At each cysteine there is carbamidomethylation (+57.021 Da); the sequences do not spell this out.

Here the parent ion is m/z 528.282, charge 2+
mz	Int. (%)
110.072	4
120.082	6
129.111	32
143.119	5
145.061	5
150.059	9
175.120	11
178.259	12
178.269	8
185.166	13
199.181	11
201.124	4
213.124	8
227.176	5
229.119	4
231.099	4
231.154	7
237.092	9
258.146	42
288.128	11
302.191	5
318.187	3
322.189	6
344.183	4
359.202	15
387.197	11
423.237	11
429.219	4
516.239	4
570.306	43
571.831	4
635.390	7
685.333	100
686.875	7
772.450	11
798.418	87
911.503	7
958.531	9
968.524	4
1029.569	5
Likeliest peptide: SGLLDFTFR
Certainty: high
Formula: C49H74N12O14; Calculated mass: 1054.5447 Da; Share of listed intensity explained: 62%; Cleavages seen: 8 of 8; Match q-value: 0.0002; Precursor neutral mass: 1054.549 Da
Peak identities: 120.082 [Imm-F], 145.061 [b2], 175.120 [y1], 199.181 [internal LL-CO], 201.124 [internal LD-CO], 227.176 [internal LL], 229.119 [internal LD], 258.146 [b3], 322.189 [y2], 423.237 [y3], 570.306 [y4], 685.333 [y5], 798.418 [y6], 911.503 [y7], 968.524 [y8]
Probable co-eluting peptide: VITELAWHSLFIR (3+, m/z 528.97): 635.390 [y5], 772.450 [y6], 958.531 [y7], 1029.569 [y8]

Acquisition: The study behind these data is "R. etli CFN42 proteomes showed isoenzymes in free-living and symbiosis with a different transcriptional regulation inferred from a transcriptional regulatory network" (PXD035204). Organism of origin: Rhizobium etli CFN 42. Conditions of this sample: strain: CFN42; material: bacteroids from root nodules; setting: symbiosis with Phaseolus vulgaris; time: 18 days post-inoculation. The digest was prepared with trypsin. The measurements used LTQ as the mass spectrometer and HCD for fragmentation.